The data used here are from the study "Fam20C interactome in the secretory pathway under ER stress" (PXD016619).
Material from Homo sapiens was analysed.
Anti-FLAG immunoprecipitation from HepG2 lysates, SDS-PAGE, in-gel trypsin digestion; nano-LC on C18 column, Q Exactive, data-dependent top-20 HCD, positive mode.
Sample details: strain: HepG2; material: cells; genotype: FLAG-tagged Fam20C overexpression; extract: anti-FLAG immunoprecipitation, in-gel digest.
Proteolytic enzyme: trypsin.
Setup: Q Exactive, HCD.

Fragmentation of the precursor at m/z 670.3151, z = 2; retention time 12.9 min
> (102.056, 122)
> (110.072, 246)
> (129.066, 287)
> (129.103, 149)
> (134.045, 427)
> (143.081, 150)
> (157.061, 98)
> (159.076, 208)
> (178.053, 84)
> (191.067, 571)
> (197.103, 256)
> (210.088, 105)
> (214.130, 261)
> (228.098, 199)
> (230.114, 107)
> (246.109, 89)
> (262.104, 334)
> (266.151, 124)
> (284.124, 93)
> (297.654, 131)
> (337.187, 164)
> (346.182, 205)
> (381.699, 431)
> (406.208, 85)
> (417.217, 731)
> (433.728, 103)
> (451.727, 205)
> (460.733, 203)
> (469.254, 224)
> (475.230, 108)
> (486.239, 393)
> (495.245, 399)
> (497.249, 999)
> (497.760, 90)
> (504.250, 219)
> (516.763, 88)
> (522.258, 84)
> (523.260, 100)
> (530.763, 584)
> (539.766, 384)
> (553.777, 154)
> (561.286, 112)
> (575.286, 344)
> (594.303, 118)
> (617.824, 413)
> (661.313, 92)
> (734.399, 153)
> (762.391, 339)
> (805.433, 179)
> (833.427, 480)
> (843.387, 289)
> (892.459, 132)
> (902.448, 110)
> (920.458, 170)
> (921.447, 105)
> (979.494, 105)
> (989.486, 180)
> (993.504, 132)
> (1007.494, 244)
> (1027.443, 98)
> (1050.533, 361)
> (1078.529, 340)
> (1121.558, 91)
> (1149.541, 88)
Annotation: 134.045: y1 +D; 191.067: y2 +G; 262.104: y3 +A; 843.387: y10; 214.130: b2 +GR; 497.249: b5 +PGE; 594.303: b6 +P; 346.182: b7(2+) +P; 762.391: b8 +A; 381.699: b8(2+); 833.427: b9 +A; 417.217: b9(2+); 920.458: b10 +S; 460.733: b10(2+); 1007.494: b11 +S; 504.250: b11(2+); 1078.529: b12 +A; 539.766: b12(2+); 575.286: b13(2+) +A; 197.103: b2-NH3; 902.448: b10-H2O; 451.727: b10-H2O(2+); 989.486: b11-H2O; 495.245: b11-H2O(2+); 530.763: b12-H2O(2+); 469.254: a5; 734.399: a8; 805.433: a9; 892.459: a10; 979.494: a11; 1050.533: a12; 661.313: precursor-H2O(2+); 129.066: AG internal; 143.081: AA internal; 159.076: AS internal; 228.098: ASS-H2O internal; 230.114: AAS internal; 246.109: ASS internal; 266.151: PPA internal; 284.124: PGE internal; 337.187: PPAA internal; 102.056: immonium E
Proposed peptide: GRPGEPPAASSAAGD
Posterior probability: 0.99
Not ruled out: none found
Calculated monoisotopic mass: 1338.6164 Da
Intensity explained: 79%
Bonds covered: 11 of 14
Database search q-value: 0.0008
Protein: Extracellular serine/threonine protein kinase FAM20C (FAM20C, Q8IXL6)
Protein positions: 65-79
Organism: Homo sapiens
Precursor neutral mass: 1338.616 Da
Specificity: one end was not made by the enzyme